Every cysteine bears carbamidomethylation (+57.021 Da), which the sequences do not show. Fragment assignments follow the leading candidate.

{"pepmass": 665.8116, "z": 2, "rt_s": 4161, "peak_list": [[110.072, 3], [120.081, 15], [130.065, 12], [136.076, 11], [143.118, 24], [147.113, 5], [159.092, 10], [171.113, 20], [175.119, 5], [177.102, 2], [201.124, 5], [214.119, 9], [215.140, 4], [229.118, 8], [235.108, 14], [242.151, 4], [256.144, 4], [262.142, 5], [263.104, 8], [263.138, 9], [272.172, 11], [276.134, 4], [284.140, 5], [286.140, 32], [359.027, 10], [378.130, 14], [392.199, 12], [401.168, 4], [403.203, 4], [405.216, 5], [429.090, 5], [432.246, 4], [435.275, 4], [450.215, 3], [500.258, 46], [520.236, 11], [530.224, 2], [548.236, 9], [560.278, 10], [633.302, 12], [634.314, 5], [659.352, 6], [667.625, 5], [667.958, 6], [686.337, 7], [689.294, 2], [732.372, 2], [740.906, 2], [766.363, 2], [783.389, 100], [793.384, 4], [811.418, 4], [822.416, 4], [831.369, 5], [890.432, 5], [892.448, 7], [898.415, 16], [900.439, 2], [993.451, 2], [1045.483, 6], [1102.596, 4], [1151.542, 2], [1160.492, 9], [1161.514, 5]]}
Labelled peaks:
y1	175.119
y3	403.203
y4	500.258
y5	686.337
y6	783.389
y6 2+	392.199
y7	898.415
y8	1045.483
b2	171.113
b3	286.140
b5	548.236
b7	831.369
y6-NH3	766.363
b5-H2O	530.224
a2	143.118
internal LD-CO	201.124
internal LD	229.118
internal DF-CO	235.108
internal PW-CO	256.144
internal DF	263.104
internal PW	284.140
internal DFD	378.130
Imm-F	120.081
Imm-W	159.092
Proposed sequence: GLDFDPWPNNR (secure)
Chemical formula: C60H83N17O18 | Theoretical neutral mass: 1329.6102 Da | Share of listed intensity explained: 62% | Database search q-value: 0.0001 | Protein: Ankyrin 3 (Ank3, A0ABK0M8U1) | Observed mass: 1329.609 Da | Order not fixed by the main ion series: G1-L2

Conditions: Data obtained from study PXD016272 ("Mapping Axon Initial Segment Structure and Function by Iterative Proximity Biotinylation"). In terms of species, the sample is from Rattus norvegicus. Sample conditions: strain: Sprague-Dawley; material: primary hippocampal neurons; extract: streptavidin pull-down of biotinylated proteins. Digestion protease: trypsin. Precursors were fragmented using HCD.